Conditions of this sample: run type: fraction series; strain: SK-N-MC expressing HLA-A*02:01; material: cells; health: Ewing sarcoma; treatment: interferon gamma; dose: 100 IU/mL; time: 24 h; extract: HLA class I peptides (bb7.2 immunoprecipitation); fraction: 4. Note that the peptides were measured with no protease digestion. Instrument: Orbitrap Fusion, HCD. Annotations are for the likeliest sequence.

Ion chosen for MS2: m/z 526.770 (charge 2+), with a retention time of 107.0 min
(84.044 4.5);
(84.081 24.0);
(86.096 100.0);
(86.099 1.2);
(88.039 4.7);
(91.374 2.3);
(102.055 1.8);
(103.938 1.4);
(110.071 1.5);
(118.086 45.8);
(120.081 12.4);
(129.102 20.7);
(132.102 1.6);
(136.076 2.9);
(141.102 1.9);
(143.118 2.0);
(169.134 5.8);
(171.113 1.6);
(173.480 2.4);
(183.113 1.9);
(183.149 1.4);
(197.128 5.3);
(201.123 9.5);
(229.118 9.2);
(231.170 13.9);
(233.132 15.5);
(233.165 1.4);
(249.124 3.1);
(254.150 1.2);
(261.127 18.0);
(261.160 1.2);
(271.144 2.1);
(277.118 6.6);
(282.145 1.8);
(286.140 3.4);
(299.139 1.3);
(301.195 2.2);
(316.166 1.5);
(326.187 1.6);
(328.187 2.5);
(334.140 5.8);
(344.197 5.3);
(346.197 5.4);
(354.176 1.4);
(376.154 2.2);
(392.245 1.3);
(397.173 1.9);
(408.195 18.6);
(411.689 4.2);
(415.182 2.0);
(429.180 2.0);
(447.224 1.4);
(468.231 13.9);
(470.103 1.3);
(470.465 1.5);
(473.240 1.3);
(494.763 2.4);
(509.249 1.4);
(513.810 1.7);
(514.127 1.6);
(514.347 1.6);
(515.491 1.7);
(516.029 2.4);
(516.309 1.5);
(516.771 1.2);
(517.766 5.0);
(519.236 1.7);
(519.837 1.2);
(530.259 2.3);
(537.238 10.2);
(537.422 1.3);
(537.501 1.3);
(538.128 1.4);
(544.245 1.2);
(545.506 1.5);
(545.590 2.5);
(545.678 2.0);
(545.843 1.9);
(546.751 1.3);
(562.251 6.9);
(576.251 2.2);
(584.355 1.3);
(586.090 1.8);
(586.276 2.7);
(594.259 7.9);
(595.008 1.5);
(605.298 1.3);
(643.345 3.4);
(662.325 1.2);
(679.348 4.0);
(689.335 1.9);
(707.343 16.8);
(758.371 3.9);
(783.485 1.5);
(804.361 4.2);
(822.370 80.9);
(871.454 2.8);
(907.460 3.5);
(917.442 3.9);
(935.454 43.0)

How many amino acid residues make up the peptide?
Peptide length = 9 residues.

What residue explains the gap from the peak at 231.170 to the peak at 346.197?
A gap of 115.027 fits aspartate (D), residue mass 115.027.

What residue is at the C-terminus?
Valine, V.

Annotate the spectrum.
{"118.086": "y1 +V", "231.170": "y2 +L", "346.197": "y3 +D", "261.127": "b2 +M[Oxidation]L", "408.195": "b3 +F", "537.238": "b4 +E", "594.259": "b5 +G", "707.343": "b6 +L", "822.370": "b7 +D", "935.454": "b8 +L", "328.187": "y3-H2O", "197.128": "b2-CH4SO", "344.197": "b3-CH4SO", "473.240": "b4-CH4SO", "530.259": "b5-CH4SO", "576.251": "b5-H2O", "643.345": "b6-CH4SO", "689.335": "b6-H2O", "758.371": "b7-CH4SO", "804.361": "b7-H2O", "871.454": "b8-CH4SO", "917.442": "b8-H2O", "233.132": "a2", "679.348": "a6", "907.460": "a8", "517.766": "precursor-H2O++", "143.118": "int. GL-CO", "171.113": "int. GL", "201.123": "int. LD-CO", "229.118": "int. LD", "233.165": "int. LF-CO", "249.124": "int. FE-CO", "261.160": "int. LF", "277.118": "int. FE", "286.140": "int. GLD", "334.140": "int. FEG", "415.182": "int. EGLD", "447.224": "int. LFEG", "84.044": "imm E-H2O", "86.096": "imm L/I", "88.039": "imm D", "102.055": "imm E", "120.081": "imm F"}

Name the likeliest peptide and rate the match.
{"M[Oxidation]LFEGLDLV": "near certain"}

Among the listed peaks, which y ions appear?
y1, y2 and y3.

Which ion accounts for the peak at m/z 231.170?
For m/z 231.170, the assignment is y2: the last 2 residues (LV), charge 1+.